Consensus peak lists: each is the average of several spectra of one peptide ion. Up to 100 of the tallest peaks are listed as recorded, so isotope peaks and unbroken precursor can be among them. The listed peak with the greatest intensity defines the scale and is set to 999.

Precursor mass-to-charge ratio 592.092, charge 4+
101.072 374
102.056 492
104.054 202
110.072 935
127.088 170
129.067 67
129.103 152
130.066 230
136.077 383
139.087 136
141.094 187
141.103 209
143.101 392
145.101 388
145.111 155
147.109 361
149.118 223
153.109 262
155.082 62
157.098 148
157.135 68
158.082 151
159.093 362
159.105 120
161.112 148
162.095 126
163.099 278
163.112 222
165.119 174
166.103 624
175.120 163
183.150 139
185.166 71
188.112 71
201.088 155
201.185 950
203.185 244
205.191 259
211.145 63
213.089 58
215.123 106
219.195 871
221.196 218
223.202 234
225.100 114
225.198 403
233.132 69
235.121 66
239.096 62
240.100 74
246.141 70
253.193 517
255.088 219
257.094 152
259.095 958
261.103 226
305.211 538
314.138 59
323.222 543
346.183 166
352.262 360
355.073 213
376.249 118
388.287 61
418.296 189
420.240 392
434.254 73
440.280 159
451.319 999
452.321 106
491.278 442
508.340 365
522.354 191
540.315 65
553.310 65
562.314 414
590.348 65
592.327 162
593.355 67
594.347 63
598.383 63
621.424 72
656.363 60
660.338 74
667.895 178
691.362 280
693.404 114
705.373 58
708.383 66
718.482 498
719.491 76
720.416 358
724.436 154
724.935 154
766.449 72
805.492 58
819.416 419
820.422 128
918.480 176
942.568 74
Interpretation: [+304.2054]-N[+0.9840]AAEQVLAALHSHPLGK[+304.2054] [99%]
Modified residues: an iTRAQ 8-plex tag on the N-terminus, deamidation on N1 and an iTRAQ 8-plex tag on K17
Elemental formula: C91[13C]14H173N29[15N]2O30
Cleavages seen: 13 of 16
Species: Escherichia coli
Order taken from the database: A8-L10, S12-H13
Fragment assignments:
451.319,y1
508.340,y2
621.424,y3
718.482,y4
942.568,y6
540.315,y7²⁺
667.895,y10²⁺
724.436,y11²⁺
420.240,b1
491.278,b2
562.314,b3
691.362,b4
819.416,b5
918.480,b6
101.072,imm Q
102.056,imm E
110.072,imm H
305.211,intact tag
452.321,y1 iso1
719.491,y4 iso1
724.935,y11²⁺ iso1
820.422,b5 iso1

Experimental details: The sample derives from Escherichia coli. Acquired with HCD fragmentation.